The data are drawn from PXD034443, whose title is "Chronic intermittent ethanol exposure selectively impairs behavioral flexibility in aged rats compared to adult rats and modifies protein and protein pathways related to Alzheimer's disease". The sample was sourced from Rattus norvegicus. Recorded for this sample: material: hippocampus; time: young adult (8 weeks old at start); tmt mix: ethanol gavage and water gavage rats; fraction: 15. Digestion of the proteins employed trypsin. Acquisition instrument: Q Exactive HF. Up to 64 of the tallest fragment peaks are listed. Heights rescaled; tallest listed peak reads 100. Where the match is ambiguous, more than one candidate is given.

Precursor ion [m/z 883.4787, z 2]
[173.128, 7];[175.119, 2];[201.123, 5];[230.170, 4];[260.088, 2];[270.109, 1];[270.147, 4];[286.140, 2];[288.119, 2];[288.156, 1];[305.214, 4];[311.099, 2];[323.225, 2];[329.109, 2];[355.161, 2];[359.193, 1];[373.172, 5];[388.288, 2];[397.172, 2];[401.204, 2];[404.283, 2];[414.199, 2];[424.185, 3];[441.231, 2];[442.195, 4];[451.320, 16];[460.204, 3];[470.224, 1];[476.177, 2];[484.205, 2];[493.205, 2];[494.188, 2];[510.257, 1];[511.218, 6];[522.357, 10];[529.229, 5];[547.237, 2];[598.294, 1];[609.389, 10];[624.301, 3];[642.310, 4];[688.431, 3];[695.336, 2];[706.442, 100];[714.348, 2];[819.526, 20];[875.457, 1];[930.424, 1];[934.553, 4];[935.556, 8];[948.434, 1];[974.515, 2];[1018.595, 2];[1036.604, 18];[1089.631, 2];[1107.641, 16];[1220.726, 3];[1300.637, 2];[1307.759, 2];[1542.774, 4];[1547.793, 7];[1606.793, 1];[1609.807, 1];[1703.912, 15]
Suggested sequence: SLGDSSLATDLPSAK[TMTpro]
Reliability: very high, 99%
Modified residues: a TMTpro tag on K15
Chemical formula: C69[13C]7H129N17[15N]2O28
Error: -0.1 ppm
Bond coverage: 10 of 14
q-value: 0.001
Source protein: Ankyrin 2 (Ank2, F1M5N3)
Protein positions: 3938-3952
Species: Rattus norvegicus
Precursor neutral mass: 1764.943 Da
Order taken from the database: S1-L2, G3-D4, L7-T9
Assignments:
a2: 173.128
b2: 201.123
internal-GDS: 260.088
internal-ATD-H2O: 270.109
internal-SSL-H2O: 270.147
internal-LGD: 286.140
internal-ATD: 288.119
internal-SSL: 288.156
whole tag: 305.214
b4-H2O: 355.161
internal-SSLA: 359.193
b4: 373.172
internal-LATD: 401.204
b5-H2O: 442.195
y1: 451.320
b5: 460.204
y2: 522.357
b6-H2O: 529.229
b6: 547.237
y3: 609.389
b7-H2O: 642.310
y4-H2O: 688.431
y4: 706.442
y5: 819.526
y6: 934.553